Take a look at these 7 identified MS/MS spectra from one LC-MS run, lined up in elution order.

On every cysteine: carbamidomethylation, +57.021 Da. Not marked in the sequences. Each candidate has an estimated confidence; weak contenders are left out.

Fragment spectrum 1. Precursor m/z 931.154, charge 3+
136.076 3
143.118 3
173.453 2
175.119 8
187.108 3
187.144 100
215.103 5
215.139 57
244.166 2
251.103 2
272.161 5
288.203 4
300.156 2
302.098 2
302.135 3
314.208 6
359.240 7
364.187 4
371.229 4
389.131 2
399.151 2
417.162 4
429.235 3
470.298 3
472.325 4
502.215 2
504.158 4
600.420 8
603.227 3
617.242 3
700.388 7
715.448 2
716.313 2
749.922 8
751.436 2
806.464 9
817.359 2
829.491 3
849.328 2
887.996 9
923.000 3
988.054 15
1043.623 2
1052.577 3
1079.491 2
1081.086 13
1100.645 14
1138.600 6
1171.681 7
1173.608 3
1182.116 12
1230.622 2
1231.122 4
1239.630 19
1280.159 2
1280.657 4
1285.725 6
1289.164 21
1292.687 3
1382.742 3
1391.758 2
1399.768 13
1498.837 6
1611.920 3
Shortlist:
1. TIVDSDGELSYLVNNAGITNDKLAIR (prob. 0.99)
Cleavages seen: 22 of 25; Order not shown by the fragments: T1-I2, L9-S10, I18-T19
Ion assignments:
136.076 3 Imm-Y
143.118 3 unknown
173.453 2 unknown
175.119 8 y1
187.108 3 int(VD-28)
187.144 100 a2
215.103 5 int(VD)
215.139 57 b2
244.166 2 unknown
251.103 2 int(SY)
272.161 5 int(GIT)
288.203 4 y2
300.156 2 int(GEL)
302.098 2 int(DGE)
302.135 3 int(VDS)
314.208 6 b3
359.240 7 y3
364.187 4 int(LSY)
371.229 4 unknown
389.131 2 int(SDGE)
399.151 2 unknown
417.162 4 int(VDSD)
429.235 3 b4
470.298 3 unknown
472.325 4 y4
502.215 2 unknown
504.158 4 unknown
600.420 8 y5
603.227 3 unknown
617.242 3 unknown
700.388 7 y13^2
715.448 2 y6
716.313 2 unknown
749.922 8 y14^2
751.436 2 unknown
806.464 9 y15^2
817.359 2 b8
829.491 3 y7
849.328 2 unknown
887.996 9 y16^2
923.000 3 y17-17^2
988.054 15 y18^2
1043.623 2 y9
1052.577 3 y19^2
1079.491 2 unknown
1081.086 13 y20^2
1100.645 14 y10
1138.600 6 y21^2
1171.681 7 y11
1173.608 3 y22-17^2
1182.116 12 y22^2
1230.622 2 y23-18^2
1231.122 4 y23-17^2
1239.630 19 y23^2
1280.159 2 y24-18^2
1280.657 4 y24-17^2
1285.725 6 y12
1289.164 21 y24^2
1292.687 3 unknown
1382.742 3 y13-17
1391.758 2 unknown
1399.768 13 y13
1498.837 6 y14
1611.920 3 y15

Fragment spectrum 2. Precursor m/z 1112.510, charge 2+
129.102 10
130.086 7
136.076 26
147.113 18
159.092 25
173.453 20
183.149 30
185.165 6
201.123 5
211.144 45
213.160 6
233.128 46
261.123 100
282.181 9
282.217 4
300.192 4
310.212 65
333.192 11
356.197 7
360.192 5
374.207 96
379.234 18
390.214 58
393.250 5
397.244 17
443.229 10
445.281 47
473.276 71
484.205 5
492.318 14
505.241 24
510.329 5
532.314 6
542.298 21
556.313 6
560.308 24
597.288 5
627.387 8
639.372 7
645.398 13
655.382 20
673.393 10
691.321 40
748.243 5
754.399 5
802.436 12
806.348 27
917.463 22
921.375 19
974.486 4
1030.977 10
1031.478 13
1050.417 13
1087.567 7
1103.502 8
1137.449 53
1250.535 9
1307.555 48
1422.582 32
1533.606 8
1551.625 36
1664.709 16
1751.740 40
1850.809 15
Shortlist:
1. YPIVSIEDGLSEDDWDGWK (prob. 0.99)
Cleavages seen: 18 of 18; Order not shown by the fragments: none
Ion assignments:
129.102 10 y1-18
130.086 7 y1-17
136.076 26 Imm-Y
147.113 18 y1
159.092 25 Imm-W
173.453 20 unknown
183.149 30 int(PI-28)
185.165 6 int(IV-28)
201.123 5 int(SI)
211.144 45 int(PI)
213.160 6 int(IV)
233.128 46 a2
261.123 100 b2
282.181 9 int(IVS-18)
282.217 4 unknown
300.192 4 int(IVS)
310.212 65 int(PIV)
333.192 11 y2
356.197 7 b3-18
360.192 5 unknown
374.207 96 b3
379.234 18 unknown
390.214 58 y3
393.250 5 unknown
397.244 17 int(PIVS)
443.229 10 unknown
445.281 47 a4
473.276 71 b4
484.205 5 unknown
492.318 14 unknown
505.241 24 y4
510.329 5 int(PIVSI)
532.314 6 a5
542.298 21 b5-18
556.313 6 unknown
560.308 24 b5
597.288 5 unknown
627.387 8 unknown
639.372 7 int(PIVSIE)
645.398 13 a6
655.382 20 b6-18
673.393 10 b6
691.321 40 y5
748.243 5 unknown
754.399 5 unknown
802.436 12 b7
806.348 27 y6
917.463 22 b8
921.375 19 y7
974.486 4 b9
1030.977 10 y18^2
1031.478 13 y18^2+i
1050.417 13 y8
1087.567 7 b10
1103.502 8 prec-18^2
1137.449 53 y9
1250.535 9 y10
1307.555 48 y11
1422.582 32 y12
1533.606 8 y13-18
1551.625 36 y13
1664.709 16 y14
1751.740 40 y15
1850.809 15 y16

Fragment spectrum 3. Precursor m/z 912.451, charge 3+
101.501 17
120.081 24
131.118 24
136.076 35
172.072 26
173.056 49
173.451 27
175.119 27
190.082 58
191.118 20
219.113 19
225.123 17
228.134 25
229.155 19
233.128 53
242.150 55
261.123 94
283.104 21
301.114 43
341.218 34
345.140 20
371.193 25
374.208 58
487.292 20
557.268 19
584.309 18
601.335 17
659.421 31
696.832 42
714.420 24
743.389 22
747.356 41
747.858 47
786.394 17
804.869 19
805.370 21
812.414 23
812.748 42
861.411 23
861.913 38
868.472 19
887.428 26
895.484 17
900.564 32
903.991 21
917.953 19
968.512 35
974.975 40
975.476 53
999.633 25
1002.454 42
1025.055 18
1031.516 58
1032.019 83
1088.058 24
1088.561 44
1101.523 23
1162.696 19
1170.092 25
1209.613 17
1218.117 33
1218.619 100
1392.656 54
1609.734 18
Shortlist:
1. DGQPYILNLIDTPGHVDFSYEVSR (prob. 0.99)
Cleavages seen: 14 of 23; Order not shown by the fragments: D1-G2, P4-Y5, P13-H15, F18-S23
Ion assignments:
101.501 17 unknown
120.081 24 Imm-F
131.118 24 unknown
136.076 35 Imm-Y
172.072 26 unknown
173.056 49 b2
173.451 27 unknown
175.119 27 y1
190.082 58 unknown
191.118 20 unknown
219.113 19 unknown
225.123 17 unknown
228.134 25 unknown
229.155 19 unknown
233.128 53 unknown
242.150 55 unknown
261.123 94 unknown
283.104 21 b3-18
301.114 43 b3
341.218 34 int(ILN)
345.140 20 unknown
371.193 25 unknown
374.208 58 int(PYI)
487.292 20 int(PYIL)
557.268 19 unknown
584.309 18 unknown
601.335 17 int(PYILN)
659.421 31 unknown
696.832 42 y12^2
714.420 24 int(PYILNL)
743.389 22 unknown
747.356 41 y13^2
747.858 47 y13^2+i
786.394 17 unknown
804.869 19 y14^2
805.370 21 y14^2+i
812.414 23 y21^3
812.748 42 y21^3+i
861.411 23 y15^2
861.913 38 y15^2+i
868.472 19 unknown
887.428 26 y7
895.484 17 unknown
900.564 32 unknown
903.991 21 unknown
917.953 19 y16^2
968.512 35 unknown
974.975 40 y17^2
975.476 53 y17^2+i
999.633 25 unknown
1002.454 42 y8
1025.055 18 unknown
1031.516 58 y18^2
1032.019 83 y18^2+i
1088.058 24 y19^2
1088.561 44 y19^2+i
1101.523 23 y9
1162.696 19 unknown
1170.092 25 unknown
1209.613 17 y21-17^2
1218.117 33 y21^2
1218.619 100 unknown
1392.656 54 y12
1609.734 18 unknown

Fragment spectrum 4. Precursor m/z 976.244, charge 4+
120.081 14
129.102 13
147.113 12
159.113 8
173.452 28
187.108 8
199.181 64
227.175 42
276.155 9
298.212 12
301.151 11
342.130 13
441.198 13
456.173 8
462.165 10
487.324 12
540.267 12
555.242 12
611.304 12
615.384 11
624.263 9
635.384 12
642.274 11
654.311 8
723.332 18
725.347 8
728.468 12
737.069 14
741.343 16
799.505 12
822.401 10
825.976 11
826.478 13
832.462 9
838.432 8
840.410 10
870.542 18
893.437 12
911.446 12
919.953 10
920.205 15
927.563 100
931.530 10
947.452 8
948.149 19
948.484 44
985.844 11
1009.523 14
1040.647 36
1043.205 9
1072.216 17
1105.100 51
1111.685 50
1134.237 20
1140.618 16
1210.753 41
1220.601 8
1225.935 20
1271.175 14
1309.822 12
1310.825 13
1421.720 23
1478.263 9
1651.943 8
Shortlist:
1. IIAGM(ox)GESTALGDEGGFAPNLKDNEEPIKVIMQAIEK (prob. 0.90)
Cleavages seen: 16 of 36; Order not shown by the fragments: G4-M5, G6-E7, G12-E14, G15-F17, P19-E26, P27-K29, I31-I35
Ion assignments:
120.081 14 Imm-F
129.102 13 y1-18
147.113 12 y1
159.113 8 unknown
173.452 28 unknown
187.108 8 unknown
199.181 64 a2
227.175 42 b2
276.155 9 y2
298.212 12 b3
301.151 11 unknown
342.130 13 unknown
441.198 13 unknown
456.173 8 unknown
462.165 10 unknown
487.324 12 unknown
540.267 12 unknown
555.242 12 unknown
611.304 12 unknown
615.384 11 unknown
624.263 9 unknown
635.384 12 y11^2
642.274 11 unknown
654.311 8 unknown
723.332 18 unknown
725.347 8 unknown
728.468 12 unknown
737.069 14 y19^3
741.343 16 unknown
799.505 12 unknown
822.401 10 unknown
825.976 11 unknown
826.478 13 unknown
832.462 9 y7
838.432 8 unknown
840.410 10 unknown
870.542 18 unknown
893.437 12 unknown
911.446 12 unknown
919.953 10 unknown
920.205 15 unknown
927.563 100 unknown
931.530 10 y8
947.452 8 b10
948.149 19 y26^3
948.484 44 y26^3+i
985.844 11 y27^3
1009.523 14 y28^3
1040.647 36 unknown
1043.205 9 y29^3
1072.216 17 y30^3
1105.100 51 y19^2
1111.685 50 unknown
1134.237 20 y32^3
1140.618 16 y20^2
1210.753 41 unknown
1220.601 8 unknown
1225.935 20 y35^3
1271.175 14 y23^2
1309.822 12 unknown
1310.825 13 unknown
1421.720 23 y26^2
1478.263 9 y27^2
1651.943 8 unknown

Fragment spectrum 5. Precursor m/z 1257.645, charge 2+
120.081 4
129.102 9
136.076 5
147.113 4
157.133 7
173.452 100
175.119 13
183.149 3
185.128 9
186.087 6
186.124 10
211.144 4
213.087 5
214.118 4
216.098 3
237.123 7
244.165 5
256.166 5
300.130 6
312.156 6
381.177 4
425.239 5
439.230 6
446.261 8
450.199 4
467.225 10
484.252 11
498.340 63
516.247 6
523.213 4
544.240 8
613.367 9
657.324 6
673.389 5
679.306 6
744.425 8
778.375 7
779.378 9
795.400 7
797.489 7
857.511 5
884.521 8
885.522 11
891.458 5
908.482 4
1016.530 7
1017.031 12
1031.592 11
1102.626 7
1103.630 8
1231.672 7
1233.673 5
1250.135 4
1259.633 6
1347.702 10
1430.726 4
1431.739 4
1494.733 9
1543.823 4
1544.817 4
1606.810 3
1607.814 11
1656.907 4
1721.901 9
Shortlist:
1. ALANNPDVLLM(ox)DEAFSALDPLIR (prob. 0.99)
Cleavages seen: 13 of 22; Order not shown by the fragments: A1-L2, P6-V8, L10-D12, A17-L18, P20-I22
Ion assignments:
120.081 4 Imm-F
129.102 9 unknown
136.076 5 unknown
147.113 4 unknown
157.133 7 a2
173.452 100 unknown
175.119 13 y1
183.149 3 unknown
185.128 9 b2
186.087 6 unknown
186.124 10 unknown
211.144 4 unknown
213.087 5 unknown
214.118 4 unknown
216.098 3 unknown
237.123 7 unknown
244.165 5 unknown
256.166 5 b3
300.130 6 int(ANN)
312.156 6 int(PDV)
381.177 4 unknown
425.239 5 int(PDVL)
439.230 6 unknown
446.261 8 unknown
450.199 4 unknown
467.225 10 b5-17
484.252 11 b5
498.340 63 y4
516.247 6 unknown
523.213 4 unknown
544.240 8 unknown
613.367 9 y5
657.324 6 unknown
673.389 5 unknown
679.306 6 b7-17
744.425 8 unknown
778.375 7 b8-17
779.378 9 unknown
795.400 7 b8
797.489 7 y7
857.511 5 unknown
884.521 8 y8
885.522 11 unknown
891.458 5 b9-17
908.482 4 b9
1016.530 7 unknown
1017.031 12 unknown
1031.592 11 y9
1102.626 7 y10
1103.630 8 y10+i
1231.672 7 y11
1233.673 5 unknown
1250.135 4 unknown
1259.633 6 unknown
1347.702 10 unknown
1430.726 4 unknown
1431.739 4 unknown
1494.733 9 unknown
1543.823 4 unknown
1544.817 4 unknown
1606.810 3 y14
1607.814 11 unknown
1656.907 4 unknown
1721.901 9 unknown

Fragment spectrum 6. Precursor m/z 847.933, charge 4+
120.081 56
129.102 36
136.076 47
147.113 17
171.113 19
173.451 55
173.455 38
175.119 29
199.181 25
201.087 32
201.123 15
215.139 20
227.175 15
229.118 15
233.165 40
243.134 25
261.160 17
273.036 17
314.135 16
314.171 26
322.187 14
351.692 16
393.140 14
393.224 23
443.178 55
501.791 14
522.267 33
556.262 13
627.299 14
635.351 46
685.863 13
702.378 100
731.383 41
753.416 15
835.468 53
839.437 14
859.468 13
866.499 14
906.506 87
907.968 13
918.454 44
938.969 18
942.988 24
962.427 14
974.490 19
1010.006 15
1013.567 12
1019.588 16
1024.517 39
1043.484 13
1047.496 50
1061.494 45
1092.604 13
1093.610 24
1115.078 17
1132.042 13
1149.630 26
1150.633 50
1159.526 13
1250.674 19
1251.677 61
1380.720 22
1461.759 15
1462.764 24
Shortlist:
1. FLPDKAIDLIDEAAAELKM(ox)QIESEPTELSR (prob. 0.90)
Cleavages seen: 11 of 29; Order not shown by the fragments: F1-L2, P3-L9, D11-E12, A15-Q20, S23-E24, P25-S29
Ion assignments:
120.081 56 Imm-F
129.102 36 unknown
136.076 47 unknown
147.113 17 unknown
171.113 19 unknown
173.451 55 unknown
173.455 38 unknown
175.119 29 y1
199.181 25 unknown
201.087 32 unknown
201.123 15 unknown
215.139 20 unknown
227.175 15 unknown
229.118 15 unknown
233.165 40 a2
243.134 25 unknown
261.160 17 b2
273.036 17 unknown
314.135 16 int(SEP)
314.171 26 int(AEL)
322.187 14 unknown
351.692 16 y6^2
393.140 14 unknown
393.224 23 unknown
443.178 55 int(ESEP)
501.791 14 unknown
522.267 33 unknown
556.262 13 unknown
627.299 14 unknown
635.351 46 unknown
685.863 13 b12^2
702.378 100 y6
731.383 41 unknown
753.416 15 unknown
835.468 53 unknown
839.437 14 unknown
859.468 13 unknown
866.499 14 unknown
906.506 87 unknown
907.968 13 unknown
918.454 44 y8
938.969 18 y16^2
942.988 24 unknown
962.427 14 unknown
974.490 19 y17^2
1010.006 15 y18^2
1013.567 12 b9
1019.588 16 unknown
1024.517 39 unknown
1043.484 13 unknown
1047.496 50 y9
1061.494 45 unknown
1092.604 13 unknown
1093.610 24 unknown
1115.078 17 b20^2
1132.042 13 y20^2
1149.630 26 unknown
1150.633 50 unknown
1159.526 13 unknown
1250.674 19 unknown
1251.677 61 unknown
1380.720 22 unknown
1461.759 15 unknown
1462.764 24 unknown

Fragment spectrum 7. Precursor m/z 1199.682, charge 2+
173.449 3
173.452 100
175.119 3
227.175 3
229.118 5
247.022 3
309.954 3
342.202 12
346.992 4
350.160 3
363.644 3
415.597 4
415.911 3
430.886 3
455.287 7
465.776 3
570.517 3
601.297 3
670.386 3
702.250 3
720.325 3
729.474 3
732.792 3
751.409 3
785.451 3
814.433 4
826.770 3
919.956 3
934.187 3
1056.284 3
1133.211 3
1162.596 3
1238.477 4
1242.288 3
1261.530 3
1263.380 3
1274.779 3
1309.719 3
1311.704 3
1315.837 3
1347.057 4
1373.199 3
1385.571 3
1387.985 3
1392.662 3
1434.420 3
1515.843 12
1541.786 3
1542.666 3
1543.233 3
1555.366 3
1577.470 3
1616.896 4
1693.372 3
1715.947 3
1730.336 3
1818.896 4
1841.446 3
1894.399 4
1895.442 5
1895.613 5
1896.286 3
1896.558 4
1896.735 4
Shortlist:
1. DILLLDVTPLSLGIETLGGVMTK (prob. 0.90)
Cleavages seen: 6 of 22; Order not shown by the fragments: D1-I2, L5-D6, P9-K23
Ion assignments:
173.449 3 unknown
173.452 100 unknown
175.119 3 unknown
227.175 3 unknown
229.118 5 b2
247.022 3 unknown
309.954 3 unknown
342.202 12 b3
346.992 4 unknown
350.160 3 unknown
363.644 3 unknown
415.597 4 unknown
415.911 3 unknown
430.886 3 unknown
455.287 7 b4
465.776 3 unknown
570.517 3 unknown
601.297 3 unknown
670.386 3 unknown
702.250 3 unknown
720.325 3 unknown
729.474 3 unknown
732.792 3 unknown
751.409 3 unknown
785.451 3 unknown
814.433 4 unknown
826.770 3 unknown
919.956 3 unknown
934.187 3 unknown
1056.284 3 unknown
1133.211 3 unknown
1162.596 3 unknown
1238.477 4 unknown
1242.288 3 unknown
1261.530 3 unknown
1263.380 3 unknown
1274.779 3 unknown
1309.719 3 unknown
1311.704 3 unknown
1315.837 3 unknown
1347.057 4 unknown
1373.199 3 unknown
1385.571 3 unknown
1387.985 3 unknown
1392.662 3 unknown
1434.420 3 unknown
1515.843 12 y15
1541.786 3 unknown
1542.666 3 unknown
1543.233 3 unknown
1555.366 3 unknown
1577.470 3 unknown
1616.896 4 y16
1693.372 3 unknown
1715.947 3 y17
1730.336 3 unknown
1818.896 4 unknown
1841.446 3 unknown
1894.399 4 unknown
1895.442 5 unknown
1895.613 5 unknown
1896.286 3 unknown
1896.558 4 unknown
1896.735 4 unknown

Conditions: Species listed for the study: Sulfurospirillum multivorans and Sulfurospirillum cavolei NBRC 109482. Recorded for this sample: material: cells; extract: crude extract, short SDS gel cleanup. The digest was prepared with trypsin. Run on Orbitrap Fusion, fragmented with HCD.